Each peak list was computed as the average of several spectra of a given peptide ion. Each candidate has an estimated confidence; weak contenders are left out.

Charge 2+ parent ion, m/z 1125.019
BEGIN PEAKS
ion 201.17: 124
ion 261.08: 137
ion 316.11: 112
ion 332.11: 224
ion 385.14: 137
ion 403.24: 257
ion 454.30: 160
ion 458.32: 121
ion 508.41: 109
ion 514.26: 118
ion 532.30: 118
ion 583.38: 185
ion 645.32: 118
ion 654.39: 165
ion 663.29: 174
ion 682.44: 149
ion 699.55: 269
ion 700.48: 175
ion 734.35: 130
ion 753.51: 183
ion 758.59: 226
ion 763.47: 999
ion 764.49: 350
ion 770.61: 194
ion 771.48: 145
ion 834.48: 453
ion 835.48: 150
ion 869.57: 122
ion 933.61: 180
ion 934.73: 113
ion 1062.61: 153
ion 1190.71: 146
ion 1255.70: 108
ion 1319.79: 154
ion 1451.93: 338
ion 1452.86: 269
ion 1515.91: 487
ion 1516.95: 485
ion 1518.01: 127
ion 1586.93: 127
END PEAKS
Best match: SDEAMEAPVEQEVAPASTM(ox)IK (very high)
Formula: C93H153N23O37S2
Bond coverage: 11 of 20
Assigned peaks: [(332.11, "b3+"), (385.14, "b4-H2O+"), (403.24, "b4+"), (508.41, "y4+"), (645.32, "b6-H2O+"), (663.29, "b6+"), (734.35, "b7+"), (758.59, "y14++"), (763.47, "y7+"), (764.49, "y7+ iso1"), (834.48, "y8+"), (835.48, "y8+ iso1"), (933.61, "y9+"), (934.73, "y9+ iso1"), (1062.61, "y10+"), (1190.71, "y11+"), (1319.79, "y12+"), (1515.91, "y14+"), (1516.95, "y14+ iso1"), (1586.93, "y15+")]

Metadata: Sample origin: Zea mays. Ion dissociation was performed by HCD. Fragment tolerance: 0.5 m/z.